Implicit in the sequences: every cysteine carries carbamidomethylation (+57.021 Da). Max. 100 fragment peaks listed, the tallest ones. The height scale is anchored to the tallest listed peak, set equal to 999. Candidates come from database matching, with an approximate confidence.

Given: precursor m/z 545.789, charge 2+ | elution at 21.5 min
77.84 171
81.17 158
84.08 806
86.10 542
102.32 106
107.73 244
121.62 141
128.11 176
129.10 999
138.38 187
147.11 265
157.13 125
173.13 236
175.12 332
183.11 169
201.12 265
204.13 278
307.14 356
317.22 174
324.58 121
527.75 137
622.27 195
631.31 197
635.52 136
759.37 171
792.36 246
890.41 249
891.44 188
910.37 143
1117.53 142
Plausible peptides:
  KAVGIWECK	near certain, 99%
Elemental formula: C49H79N13O13S
Bond coverage: 5 of 8
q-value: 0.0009
Protein: Ribosomal protein L37ae (ASPBRDRAFT_200346, A0A1L9U682)
Species: Aspergillus brasiliensis
Neutral mass: 1089.563 Da
Residues whose order the peaks leave open: K1-A2, G4-I5, W6-E7
Assigned peaks: 147.11 -> y1 | 307.14 -> y2 | 622.27 -> y4 | 792.36 -> y6 | 891.44 -> y7 | 129.10 -> y1-H2O | 183.11 -> b2-NH3 | 84.08 -> immonium K-NH3 | 86.10 -> immonium L/I

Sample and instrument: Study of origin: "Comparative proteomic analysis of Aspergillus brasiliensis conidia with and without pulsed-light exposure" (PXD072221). The biological material was derived from Aspergillus brasiliensis CBS 101740. The sample: strain: CBS 101740; material: conidia; treatment: pulsed light; dose: 1.24 J/cm2. The sample was digested using trypsin. Instrument = Q Exactive HF.